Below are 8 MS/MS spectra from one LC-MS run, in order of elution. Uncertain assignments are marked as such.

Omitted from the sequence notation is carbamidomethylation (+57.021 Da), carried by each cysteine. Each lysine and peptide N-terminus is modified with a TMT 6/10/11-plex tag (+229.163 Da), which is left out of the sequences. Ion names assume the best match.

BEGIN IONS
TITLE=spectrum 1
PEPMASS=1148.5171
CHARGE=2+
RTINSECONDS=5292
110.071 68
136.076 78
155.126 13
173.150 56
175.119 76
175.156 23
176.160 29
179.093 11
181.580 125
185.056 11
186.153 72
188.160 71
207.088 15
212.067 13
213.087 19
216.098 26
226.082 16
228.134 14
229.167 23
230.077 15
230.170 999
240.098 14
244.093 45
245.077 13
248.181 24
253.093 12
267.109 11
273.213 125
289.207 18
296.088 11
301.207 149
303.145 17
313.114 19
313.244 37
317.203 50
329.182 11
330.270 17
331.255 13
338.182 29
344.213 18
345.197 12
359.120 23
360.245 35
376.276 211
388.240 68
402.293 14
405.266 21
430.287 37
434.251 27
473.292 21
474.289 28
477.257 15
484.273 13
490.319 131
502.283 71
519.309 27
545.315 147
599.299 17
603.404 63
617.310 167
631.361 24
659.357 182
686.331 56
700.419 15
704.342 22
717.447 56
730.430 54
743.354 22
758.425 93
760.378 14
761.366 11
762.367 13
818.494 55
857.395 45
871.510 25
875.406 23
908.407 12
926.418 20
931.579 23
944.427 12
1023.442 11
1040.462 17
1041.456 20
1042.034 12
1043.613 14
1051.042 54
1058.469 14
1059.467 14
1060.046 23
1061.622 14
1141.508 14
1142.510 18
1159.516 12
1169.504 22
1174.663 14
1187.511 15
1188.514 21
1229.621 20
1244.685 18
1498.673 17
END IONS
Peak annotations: 376.276 is y1 +K, 490.319 is y2 +N, 603.404 is y3 +L, 717.447 is y4 +N, 301.207 is b1 +A, 388.240 is b2 +S, 502.283 is b3 +N, 617.310 is b4 +D, 704.342 is b5 +S, 761.366 is b6 +G, 875.406 is b7 +N, 473.292 is y2-NH3, 700.419 is y4-NH3, 484.273 is b3-H2O, 599.299 is b4-H2O, 686.331 is b5-H2O, 743.354 is b6-H2O, 857.395 is b7-H2O, 944.427 is b8-H3PO4, 1058.469 is b9-H3PO4, 1187.511 is b10-H3PO4, 273.213 is a1, 360.245 is a2, 474.289 is a3, 230.170 is intact tag, 1059.467 is b9-H3PO4 M+1, 1188.514 is b10-H3PO4 M+1
Proposed peptide: ASNDSGNS[Phospho]NELT[Phospho]NLNK (0.75) / ASNDS[Phospho]GNS[Phospho]NELTNLNK (0.20)
The doubt is over which residue is modified.

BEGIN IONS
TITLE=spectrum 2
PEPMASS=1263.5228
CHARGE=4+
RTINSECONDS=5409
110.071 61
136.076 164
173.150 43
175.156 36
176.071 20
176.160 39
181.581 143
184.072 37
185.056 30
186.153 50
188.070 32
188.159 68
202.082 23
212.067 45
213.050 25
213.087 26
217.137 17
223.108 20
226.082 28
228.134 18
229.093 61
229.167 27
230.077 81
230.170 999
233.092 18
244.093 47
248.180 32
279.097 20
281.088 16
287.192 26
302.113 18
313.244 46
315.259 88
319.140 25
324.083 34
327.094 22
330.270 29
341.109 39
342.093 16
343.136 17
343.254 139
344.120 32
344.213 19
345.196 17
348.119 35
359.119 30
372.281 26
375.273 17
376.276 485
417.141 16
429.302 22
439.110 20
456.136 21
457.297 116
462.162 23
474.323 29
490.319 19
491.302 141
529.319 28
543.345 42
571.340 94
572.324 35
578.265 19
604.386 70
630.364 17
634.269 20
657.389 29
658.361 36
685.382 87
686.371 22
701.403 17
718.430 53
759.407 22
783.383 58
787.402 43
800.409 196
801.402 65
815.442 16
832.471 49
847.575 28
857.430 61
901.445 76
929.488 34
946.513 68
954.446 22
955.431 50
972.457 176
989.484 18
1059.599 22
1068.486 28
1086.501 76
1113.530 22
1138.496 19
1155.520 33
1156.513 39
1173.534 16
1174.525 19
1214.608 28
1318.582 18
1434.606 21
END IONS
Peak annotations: 376.276 is y1 +K, 491.302 is y2 +D, 604.386 is y3 +L, 718.430 is y4 +N, 832.471 is y5 +N, 946.513 is y6 +N, 1059.599 is y7 +I, 343.254 is b1 +L, 457.297 is b2 +N, 571.340 is b3 +N, 685.382 is b4 +N, 800.409 is b5 +D, 857.430 is b6 +G, 972.457 is b7 +D, 1086.501 is b8 +N, 1173.534 is b9 +S, 701.403 is y4-NH3, 815.442 is y5-NH3, 929.488 is y6-NH3, 783.383 is b5-NH3, 954.446 is b7-H2O, 955.431 is b7-NH3, 1068.486 is b8-H2O, 1155.520 is b9-H2O, 1156.513 is b9-NH3, 1318.582 is b10-H2O, 1434.606 is b11-NH3, 315.259 is a1, 429.302 is a2, 543.345 is a3, 657.389 is a4, 184.072 is internal-NS-H2O, 202.082 is internal-NS, 226.082 is internal-NE-H2O, 228.134 is internal-IN, 229.093 is internal-NN, 230.077 is internal-ND, 244.093 is internal-NE, 279.097 is internal-YD, 341.109 is internal-DNE-H2O, 343.136 is internal-NNN, 344.120 is internal-NND, 359.119 is internal-DNE, 110.071 is immonium H, 136.076 is immonium Y, 230.170 is intact tag
Proposed peptide: LNNNDGDNSYDNENDMINNDYNERHS[Phospho]GNNS[Phospho]YINNNLDK (0.20) / LNNNDGDNSYDNENDMINNDY[Phospho]NERHS[Phospho]GNNSYINNNLDK (0.10) / LNNNDGDNSYDNENDMINNDY[Phospho]NERHSGNNS[Phospho]YINNNLDK (0.10) / LNNNDGDNSYDNENDMINNDYNERHS[Phospho]GNNSY[Phospho]INNNLDK (0.10)
The doubt is over which residue is modified.

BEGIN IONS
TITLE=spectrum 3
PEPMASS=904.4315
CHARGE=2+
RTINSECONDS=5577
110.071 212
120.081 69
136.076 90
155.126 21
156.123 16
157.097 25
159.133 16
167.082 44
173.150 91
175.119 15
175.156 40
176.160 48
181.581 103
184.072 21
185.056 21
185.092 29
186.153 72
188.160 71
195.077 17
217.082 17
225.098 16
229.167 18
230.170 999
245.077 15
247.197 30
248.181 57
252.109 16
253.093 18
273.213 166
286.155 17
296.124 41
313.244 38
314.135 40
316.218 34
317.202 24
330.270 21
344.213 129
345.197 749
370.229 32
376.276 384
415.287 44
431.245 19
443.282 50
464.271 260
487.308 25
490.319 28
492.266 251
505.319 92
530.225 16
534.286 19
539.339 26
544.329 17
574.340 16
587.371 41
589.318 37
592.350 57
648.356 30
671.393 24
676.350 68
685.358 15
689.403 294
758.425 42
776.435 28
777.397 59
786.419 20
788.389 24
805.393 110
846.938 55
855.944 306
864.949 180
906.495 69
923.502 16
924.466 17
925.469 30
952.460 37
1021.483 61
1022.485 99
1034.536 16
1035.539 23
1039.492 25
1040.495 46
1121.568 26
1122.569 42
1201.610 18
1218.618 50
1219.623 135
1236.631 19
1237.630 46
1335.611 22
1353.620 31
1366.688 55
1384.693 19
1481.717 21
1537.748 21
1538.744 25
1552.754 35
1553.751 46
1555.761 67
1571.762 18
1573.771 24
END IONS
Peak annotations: 376.276 is y1 +K, 505.319 is y2 +E, 592.350 is y3 +S, 689.403 is y4 +P, 345.197 is b1 +D, 492.266 is b2 +F, 589.318 is b3 +P, 676.350 is b4 +S, 805.393 is b5 +E, 952.460 is b6 +F, 487.308 is y2-H2O, 574.340 is y3-H2O, 671.393 is y4-H2O, 758.425 is y5-H3PO4, 1034.536 is y7-H3PO4, 1121.568 is y8-H3PO4, 1218.618 is y9-H3PO4, 1021.483 is b7-H3PO4, 317.202 is a1, 464.271 is a2, 648.356 is a4, 777.397 is a5, 924.466 is a6, 296.124 is internal-PSE-H2O, 314.135 is internal-PSE, 120.081 is immonium F, 230.170 is intact tag
Proposed peptide: DFPSEFS[Phospho]PSEK (0.99)
Modifications: phosphorylation on S7 | Molecular formula: C73[13C]8H121N14[15N]2O28P | Intensity explained: 53%

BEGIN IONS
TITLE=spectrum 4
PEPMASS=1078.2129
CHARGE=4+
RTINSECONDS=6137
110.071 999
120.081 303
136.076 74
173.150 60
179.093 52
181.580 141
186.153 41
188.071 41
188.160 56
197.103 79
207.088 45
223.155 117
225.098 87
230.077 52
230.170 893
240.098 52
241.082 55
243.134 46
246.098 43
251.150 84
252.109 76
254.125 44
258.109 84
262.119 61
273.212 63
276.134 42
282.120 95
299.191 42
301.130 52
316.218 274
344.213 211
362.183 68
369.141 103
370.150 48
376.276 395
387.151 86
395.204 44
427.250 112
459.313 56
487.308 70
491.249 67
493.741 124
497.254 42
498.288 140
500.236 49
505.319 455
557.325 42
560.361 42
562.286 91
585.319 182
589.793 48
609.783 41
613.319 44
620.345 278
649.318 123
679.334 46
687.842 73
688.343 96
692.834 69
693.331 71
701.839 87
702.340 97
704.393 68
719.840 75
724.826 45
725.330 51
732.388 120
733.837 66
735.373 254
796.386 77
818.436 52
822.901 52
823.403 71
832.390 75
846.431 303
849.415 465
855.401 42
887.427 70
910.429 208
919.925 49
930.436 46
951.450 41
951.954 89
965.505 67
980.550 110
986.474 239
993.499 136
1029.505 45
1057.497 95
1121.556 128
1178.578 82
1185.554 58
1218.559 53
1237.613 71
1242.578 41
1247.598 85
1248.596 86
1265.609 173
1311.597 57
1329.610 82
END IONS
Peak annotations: 376.276 is y1 +K, 505.319 is y2 +E, 620.345 is y3 +D, 735.373 is y4 +D, 849.415 is y5 +N, 986.474 is y6 +H, 493.741 is y6²⁺, 344.213 is b1 +N, 491.249 is b2 +M[Oxidation], 562.286 is b3 +A, 649.318 is b4 +S, 796.386 is b5 +F, 910.429 is b6 +N, 1057.497 is b7 +F, 1185.554 is b8 +Q, 1242.578 is b9 +G, 1329.610 is b10 +S, 733.837 is b11²⁺ +H, 487.308 is y2-H2O, 832.390 is y5-NH3, 1218.559 is y8-H3PO4, 609.783 is y8-H3PO4²⁺, 427.250 is b2-CH4SO, 498.288 is b3-CH4SO, 585.319 is b4-CH4SO, 732.388 is b5-CH4SO, 846.431 is b6-CH4SO, 993.499 is b7-CH4SO, 1121.556 is b8-CH4SO, 1178.578 is b9-CH4SO, 1265.609 is b10-CH4SO, 1311.597 is b10-H2O, 724.826 is b11-H2O²⁺, 725.330 is b11-NH3²⁺, 316.218 is a1, 1029.505 is a7, 197.103 is internal-SH-CO, 207.088 is internal-SH-H2O, 223.155 is internal-HI-CO, 225.098 is internal-SH, 230.077 is internal-DN, 240.098 is internal-EQ-H2O, 243.134 is internal-IE, 251.150 is internal-HI, 252.109 is internal-HN, 258.109 is internal-EQ, 262.119 is internal-FN, 276.134 is internal-FQ, 282.120 is internal-GSH, 301.130 is internal-YH, 369.141 is internal-EEQ-H2O, 387.151 is internal-EEQ, 395.204 is internal-GSHI, 500.236 is internal-IEEQ, 110.071 is immonium H, 120.081 is immonium F, 136.076 is immonium Y, 230.170 is intact tag
Proposed peptide: NM[Oxidation]ASFNFQGSHIEEQILDDNNDNDS[Phospho]YHNDDEK (0.98)
Modifications: oxidation on M2 and phosphorylation on S25 | Molecular formula: C171[13C]8H264N47[15N]2O71PS | Intensity explained: 77%

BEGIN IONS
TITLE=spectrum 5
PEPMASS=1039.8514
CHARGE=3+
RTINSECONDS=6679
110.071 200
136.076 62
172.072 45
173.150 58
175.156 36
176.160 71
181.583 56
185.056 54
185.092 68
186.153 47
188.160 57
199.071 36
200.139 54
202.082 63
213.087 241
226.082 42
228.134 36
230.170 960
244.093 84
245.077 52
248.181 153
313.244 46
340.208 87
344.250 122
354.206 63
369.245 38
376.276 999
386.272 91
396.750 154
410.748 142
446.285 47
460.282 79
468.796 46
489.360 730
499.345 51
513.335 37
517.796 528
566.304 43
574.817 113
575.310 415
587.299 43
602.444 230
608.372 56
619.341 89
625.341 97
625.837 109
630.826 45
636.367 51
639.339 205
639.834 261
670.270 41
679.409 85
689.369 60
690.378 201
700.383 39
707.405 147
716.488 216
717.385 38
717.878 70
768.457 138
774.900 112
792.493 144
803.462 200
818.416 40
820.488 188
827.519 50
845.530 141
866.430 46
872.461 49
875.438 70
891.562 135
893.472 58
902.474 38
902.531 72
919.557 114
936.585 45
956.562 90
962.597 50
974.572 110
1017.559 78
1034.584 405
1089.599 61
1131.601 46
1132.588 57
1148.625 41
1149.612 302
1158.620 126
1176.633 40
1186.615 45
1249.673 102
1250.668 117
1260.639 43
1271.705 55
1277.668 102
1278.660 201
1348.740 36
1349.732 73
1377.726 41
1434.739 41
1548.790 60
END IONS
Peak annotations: 376.276 is y1 +K, 489.360 is y2 +I, 602.444 is y3 +I, 716.488 is y4 +N, 845.530 is y5 +E, 974.572 is y6 +E, 1089.599 is y7 +D, 386.272 is b1 +R, 636.367 is b3 +SY, 707.405 is b4 +A, 354.206 is b4²⁺, 820.488 is b5 +L, 410.748 is b5²⁺, 919.557 is b6 +V, 460.282 is b6²⁺, 1034.584 is b7 +D, 517.796 is b7²⁺, 1148.625 is b8 +N, 574.817 is b8²⁺, 1277.668 is b9 +E, 639.339 is b9²⁺, 717.385 is b11²⁺ +VG, 827.519 is y5-H2O, 956.562 is y6-H2O, 1158.620 is y8-H3PO4, 1271.705 is y9-H3PO4, 619.341 is b3-NH3, 690.378 is b4-NH3, 803.462 is b5-NH3, 902.531 is b6-NH3, 1017.559 is b7-NH3, 1131.601 is b8-NH3, 566.304 is b8-NH3²⁺, 1260.639 is b9-NH3, 630.826 is b9-NH3²⁺, 866.430 is b14-NH3²⁺, 608.372 is a3, 679.409 is a4, 792.493 is a5, 891.562 is a6, 1249.673 is a9, 172.072 is internal-GN, 200.139 is internal-NI-CO, 202.082 is internal-NS, 226.082 is internal-NE-H2O, 228.134 is internal-NI, 244.093 is internal-NE, 245.077 is internal-DE, 136.076 is immonium Y, 230.170 is intact tag, 639.834 is b9²⁺ M+1, 1250.668 is a9 M+1
Proposed peptide: RSYALVDNEVGNSNIS[Phospho]DEENIIK (0.85) / RSYALVDNEVGNS[Phospho]NISDEENIIK (0.15)
The doubt is over which residue is modified.
Modifications: phosphorylation on S16 | Molecular formula: C124[13C]8H216N33[15N]2O49P | Intensity explained: 67%

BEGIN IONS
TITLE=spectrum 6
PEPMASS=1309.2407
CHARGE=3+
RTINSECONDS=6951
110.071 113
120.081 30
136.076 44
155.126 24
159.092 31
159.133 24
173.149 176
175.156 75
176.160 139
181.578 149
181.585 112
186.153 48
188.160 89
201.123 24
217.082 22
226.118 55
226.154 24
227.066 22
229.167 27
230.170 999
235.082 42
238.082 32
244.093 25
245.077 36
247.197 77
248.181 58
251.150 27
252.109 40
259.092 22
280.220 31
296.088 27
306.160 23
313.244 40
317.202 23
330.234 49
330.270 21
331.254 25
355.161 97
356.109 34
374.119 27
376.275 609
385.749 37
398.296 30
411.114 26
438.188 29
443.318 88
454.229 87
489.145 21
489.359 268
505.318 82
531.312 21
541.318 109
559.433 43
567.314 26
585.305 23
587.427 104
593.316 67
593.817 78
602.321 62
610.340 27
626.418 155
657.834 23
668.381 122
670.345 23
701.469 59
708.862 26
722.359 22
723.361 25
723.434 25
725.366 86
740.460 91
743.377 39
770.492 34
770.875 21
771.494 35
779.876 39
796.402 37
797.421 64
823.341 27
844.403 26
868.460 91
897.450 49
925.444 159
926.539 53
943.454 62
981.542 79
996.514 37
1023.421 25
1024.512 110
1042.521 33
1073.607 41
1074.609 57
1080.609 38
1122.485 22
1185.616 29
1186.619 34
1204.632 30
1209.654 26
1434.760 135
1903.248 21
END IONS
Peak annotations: 376.275 is y1 +K, 489.359 is y2 +L, 626.418 is y3 +H, 740.460 is y4 +N, 926.539 is y5 +W, 1073.607 is y6 +F, 587.427 is b1 +K, 701.469 is b2 +N, 868.460 is b3 +S[Phospho], 723.434 is y4-NH3, 770.492 is b3-H3PO4, 385.749 is b3-H3PO4²⁺, 1185.616 is b7-H3PO4, 593.316 is b7-H3PO4²⁺, 657.834 is b8-H3PO4²⁺, 722.359 is b9-H3PO4²⁺, 559.433 is a1, 356.109 is internal-EDE-H2O, 374.119 is internal-EDE, 438.188 is internal-WNH, 489.145 is internal-DDEE, 110.071 is immonium H, 120.081 is immonium F, 159.092 is immonium W, 230.170 is intact tag, 593.817 is b7-H3PO4²⁺ M+1, 1186.619 is b7-H3PO4 M+1
Proposed peptide: KNS[Phospho]GNEDEENEGQS[Phospho]DDEEDIFWNHLK (0.90)
Modifications: phosphorylation on S3 and phosphorylation on S14 | Molecular formula: C151[13C]12H246N39[15N]3O66P2 | Intensity explained: 45%

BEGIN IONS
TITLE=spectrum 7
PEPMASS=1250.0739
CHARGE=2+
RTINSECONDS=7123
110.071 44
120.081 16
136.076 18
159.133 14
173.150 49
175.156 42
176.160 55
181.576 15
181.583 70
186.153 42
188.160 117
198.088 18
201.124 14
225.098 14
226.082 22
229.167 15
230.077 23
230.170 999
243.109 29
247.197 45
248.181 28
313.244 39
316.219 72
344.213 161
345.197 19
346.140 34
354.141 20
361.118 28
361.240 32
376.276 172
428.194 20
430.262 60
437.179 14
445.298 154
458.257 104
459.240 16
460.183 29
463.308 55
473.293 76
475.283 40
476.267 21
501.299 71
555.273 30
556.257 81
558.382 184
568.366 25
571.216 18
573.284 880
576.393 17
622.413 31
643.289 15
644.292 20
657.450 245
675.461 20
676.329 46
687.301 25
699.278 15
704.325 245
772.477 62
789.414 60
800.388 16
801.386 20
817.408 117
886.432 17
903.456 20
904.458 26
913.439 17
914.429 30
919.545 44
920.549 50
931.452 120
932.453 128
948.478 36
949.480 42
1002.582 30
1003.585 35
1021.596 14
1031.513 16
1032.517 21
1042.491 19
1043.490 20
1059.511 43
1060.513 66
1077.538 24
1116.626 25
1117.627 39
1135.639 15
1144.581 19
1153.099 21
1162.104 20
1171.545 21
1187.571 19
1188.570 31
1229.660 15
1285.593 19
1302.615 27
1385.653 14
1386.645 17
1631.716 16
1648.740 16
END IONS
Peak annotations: 376.276 is y1 +K, 344.213 is b1 +N, 458.257 is b2 +N, 573.284 is b3 +D, 704.325 is b4 +M, 817.408 is b5 +L, 931.452 is b6 +N, 1059.511 is b7 +Q, 1187.571 is b8 +Q, 445.298 is y2-H3PO4, 558.382 is y3-H3PO4, 657.450 is y4-H3PO4, 772.477 is y5-H3PO4, 919.545 is y6-H3PO4, 555.273 is b3-H2O, 556.257 is b3-NH3, 687.301 is b4-NH3, 800.388 is b5-NH3, 913.439 is b6-H2O, 914.429 is b6-NH3, 1042.491 is b7-NH3, 316.219 is a1, 430.262 is a2, 676.329 is a4, 789.414 is a5, 903.456 is a6, 1031.513 is a7, 230.077 is internal-ND, 243.109 is internal-NQ, 361.118 is internal-NDM, 120.081 is immonium F, 230.170 is intact tag, 920.549 is y6-H3PO4 M+1, 932.453 is b6 M+1, 1032.517 is a7 M+1, 1043.490 is b7-NH3 M+1
Proposed peptide: NNDMLNQQNT[Phospho]FDVIS[Phospho]K (0.99)
Modifications: phosphorylation on T10 and phosphorylation on S15 | Molecular formula: C94[13C]8H167N25[15N]2O39P2S | Intensity explained: 70%

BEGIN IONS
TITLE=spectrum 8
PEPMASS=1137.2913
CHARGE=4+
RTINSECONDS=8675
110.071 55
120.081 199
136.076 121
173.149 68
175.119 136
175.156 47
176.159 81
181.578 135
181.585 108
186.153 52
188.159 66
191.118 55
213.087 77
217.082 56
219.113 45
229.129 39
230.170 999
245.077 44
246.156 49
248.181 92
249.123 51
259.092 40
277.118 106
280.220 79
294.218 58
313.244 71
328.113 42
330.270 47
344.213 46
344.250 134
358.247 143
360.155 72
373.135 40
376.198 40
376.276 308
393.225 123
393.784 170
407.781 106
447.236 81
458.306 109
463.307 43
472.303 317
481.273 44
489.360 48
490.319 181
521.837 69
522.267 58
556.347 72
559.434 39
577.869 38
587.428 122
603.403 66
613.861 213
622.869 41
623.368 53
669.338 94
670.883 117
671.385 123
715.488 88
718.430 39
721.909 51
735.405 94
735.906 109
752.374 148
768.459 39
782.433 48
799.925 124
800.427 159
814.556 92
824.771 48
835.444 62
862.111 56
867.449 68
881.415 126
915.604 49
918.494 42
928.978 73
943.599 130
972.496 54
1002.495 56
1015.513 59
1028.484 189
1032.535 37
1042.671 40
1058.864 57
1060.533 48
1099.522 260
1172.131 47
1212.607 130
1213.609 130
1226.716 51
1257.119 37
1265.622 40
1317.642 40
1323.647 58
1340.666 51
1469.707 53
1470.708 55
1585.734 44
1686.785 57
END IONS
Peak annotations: 175.119 is y1 +R, 246.156 is y2 +A, 393.225 is y3 +F, 522.267 is y4 +E, 669.338 is y5 +F, 587.428 is b1 +K, 294.218 is b1²⁺, 715.488 is b2 +Q, 358.247 is b2²⁺, 814.556 is b3 +V, 407.781 is b3²⁺, 943.599 is b4 +E, 472.303 is b4²⁺, 1042.671 is b5 +V, 521.837 is b5²⁺, 229.129 is y2-NH3, 376.198 is y3-NH3, 752.374 is y6-CH4SO, 881.415 is y7-CH4SO, 1028.484 is y8-CH4SO, 1099.522 is y9-CH4SO, 1212.607 is y10-CH4SO, 1340.666 is y11-CH4SO, 1469.707 is y12-CH4SO, 556.347 is b6-H3PO4²⁺, 1226.716 is b7-H3PO4, 613.861 is b7-H3PO4²⁺, 670.883 is b8-H3PO4²⁺, 735.405 is b9-H3PO4²⁺, 799.925 is b10-H3PO4²⁺, 835.444 is b11-H3PO4²⁺, 559.434 is a1, 915.604 is a4, 373.135 is internal-NEE, 120.081 is immonium F, 230.170 is intact tag, 671.385 is b8-H3PO4²⁺ M+1, 735.906 is b9-H3PO4²⁺ M+1, 800.427 is b10-H3PO4²⁺ M+1, 1213.609 is y10-CH4SO M+1, 1470.708 is y12-CH4SO M+1
Proposed peptide: KQVEVS[Phospho]DNEEAADKEEEVTDEQLAFEM[Oxidation]FEFAR (0.99)
Modifications: phosphorylation on S6 and oxidation on M27 | Molecular formula: C185[13C]12H305N43[15N]3O72PS | Intensity explained: 57%

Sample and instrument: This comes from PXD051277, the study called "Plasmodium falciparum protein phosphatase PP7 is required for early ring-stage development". Origin (species): Plasmodium falciparum 3D7. Conditions of this sample: strain: 3D7 DiCre PP7-HA:loxP; material: schizonts (saponin-lysed parasite pellet); medium: RPMI 1640 with Albumax II in human erythrocytes; extract: SMOAC phosphopeptide enrichment, basic reversed-phase fractionation; tmt channels: vehicle (DMSO) vs rapamycin-induced PP7 disruption, 5 each; fraction: fraction 4. Enzymatic digestion was performed using trypsin. Fragment spectra were generated by HCD and measured on Orbitrap Eclipse.